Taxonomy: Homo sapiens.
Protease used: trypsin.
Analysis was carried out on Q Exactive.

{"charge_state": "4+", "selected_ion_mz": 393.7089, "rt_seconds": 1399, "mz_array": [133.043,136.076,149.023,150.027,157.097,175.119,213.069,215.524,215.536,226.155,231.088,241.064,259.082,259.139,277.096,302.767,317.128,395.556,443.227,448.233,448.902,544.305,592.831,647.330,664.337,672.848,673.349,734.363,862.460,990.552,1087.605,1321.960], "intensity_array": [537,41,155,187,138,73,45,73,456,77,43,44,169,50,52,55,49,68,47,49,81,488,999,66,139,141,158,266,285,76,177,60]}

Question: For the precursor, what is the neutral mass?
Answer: The value is 1570.806 Da, the product of (m/z − 1.00728) and 4.

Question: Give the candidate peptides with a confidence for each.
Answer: AGVC[Carbamidomethyl]PPKKSAQC[Carbamidomethyl]LR (99%)

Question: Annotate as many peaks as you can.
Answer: 175.119 y1+, 448.233 y3+, 647.330 y5+, 734.363 y6+, 862.460 y7+, 990.552 y8+, 1087.605 y9+, 544.305 y9++, 592.831 y10++, 395.556 y10+++, 672.848 y11++, 448.902 y11+++, 664.337 y11-NH3++, 157.097 internal GV, 226.155 internal PK, 317.128 internal GVC[Carbamidomethyl], 133.043 C(cam) immonium, 673.349 y11++ isotope

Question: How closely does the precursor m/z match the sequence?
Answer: Theory gives m/z 393.7091; the error is then -0.4 ppm.

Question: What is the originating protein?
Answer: Antileukoproteinase (SLPI, P03973), residues 32 to 45.